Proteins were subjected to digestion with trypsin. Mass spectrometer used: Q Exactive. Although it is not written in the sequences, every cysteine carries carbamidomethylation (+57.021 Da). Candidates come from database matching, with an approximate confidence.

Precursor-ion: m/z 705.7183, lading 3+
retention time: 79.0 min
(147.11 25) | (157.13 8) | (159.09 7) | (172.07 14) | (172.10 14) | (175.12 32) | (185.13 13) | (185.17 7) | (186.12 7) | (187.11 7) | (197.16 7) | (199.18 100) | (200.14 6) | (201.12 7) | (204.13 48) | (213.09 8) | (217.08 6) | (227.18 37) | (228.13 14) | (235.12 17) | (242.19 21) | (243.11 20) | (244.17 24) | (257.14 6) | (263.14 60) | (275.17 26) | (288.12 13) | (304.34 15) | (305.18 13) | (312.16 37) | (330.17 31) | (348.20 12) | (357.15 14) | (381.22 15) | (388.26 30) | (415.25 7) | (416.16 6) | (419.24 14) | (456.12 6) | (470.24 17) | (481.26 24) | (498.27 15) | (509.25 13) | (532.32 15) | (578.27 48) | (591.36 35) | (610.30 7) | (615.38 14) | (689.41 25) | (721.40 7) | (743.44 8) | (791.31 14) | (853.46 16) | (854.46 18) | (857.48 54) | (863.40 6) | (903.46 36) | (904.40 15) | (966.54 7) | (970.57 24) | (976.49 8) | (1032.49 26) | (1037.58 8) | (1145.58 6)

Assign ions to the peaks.
147.11 is y1 | 172.07 is internal GGG | 186.12 is y2-H2O | 187.11 is y2-NH3 | 204.13 is y2 | 242.19 is b2 | 275.17 is y3 | 357.15 is internal NQN | 388.26 is y4 | 416.16 is internal PGGGM[Oxidation] | 470.24 is internal INQN | 615.38 is y6 | 721.40 is y14-NH3++ | 743.44 is y7 | 854.46 is b10-CH4SO | 857.48 is y8 | 970.57 is y9 | 1032.49 is b11 | 1145.58 is b12

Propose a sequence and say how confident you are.
KLPGGGM[Oxidation]GFGNLINQNILAGK
Conf.: near certain
Other possibilities: none